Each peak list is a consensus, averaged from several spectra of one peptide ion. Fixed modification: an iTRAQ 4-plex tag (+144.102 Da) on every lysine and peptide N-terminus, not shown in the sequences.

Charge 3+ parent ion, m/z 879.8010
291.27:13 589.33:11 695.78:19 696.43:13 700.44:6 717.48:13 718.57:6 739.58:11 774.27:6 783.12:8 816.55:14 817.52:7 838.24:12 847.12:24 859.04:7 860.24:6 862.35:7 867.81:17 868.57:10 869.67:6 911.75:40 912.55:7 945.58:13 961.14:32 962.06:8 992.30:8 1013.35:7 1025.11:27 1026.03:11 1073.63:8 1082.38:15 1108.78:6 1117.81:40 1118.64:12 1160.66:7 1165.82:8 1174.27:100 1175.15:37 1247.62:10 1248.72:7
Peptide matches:
  SKGFGFVTYDSSQEVQNAIK | 0.99
Formula: C110[13C]9H185N28[15N]3O36
Theoretical neutral mass: 2636.3812 Da
Share of listed intensity explained: 74%
Backbone bonds with an ion: 11 of 19
From protein: RNA-binding protein CP29B, chloroplastic (CP29B, Q9ZUU4)
Location: 244-263
Protein's organism: Arabidopsis thaliana
Residues whose order the peaks leave open: S1-F6, V7-D10
Marked peaks: 291.27 is y1, 589.33 is y4, 717.48 is y5, 816.55 is y6, 945.58 is y7, 1073.63 is y8, 1160.66 is y9, 1247.62 is y10, 912.55 is b6, 695.78 is b10 2+, 739.58 is b11 2+, 783.12 is b12 2+, 847.12 is b13 2+, 911.75 is b14 2+, 961.14 is b15 2+, 1025.11 is b16 2+, 1082.38 is b17 2+, 1117.81 is b18 2+, 1174.27 is b19 2+, 700.44 is y5-NH3, 838.24 is b13-H2O 2+, 1108.78 is b18-H2O 2+, 718.57 is y5 M+1, 817.52 is y6 M+1, 1248.72 is y10 M+1

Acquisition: This sample is of Arabidopsis thaliana origin. Fragmentation was done with CID. Fragment m/z values are accurate only to about 0.5.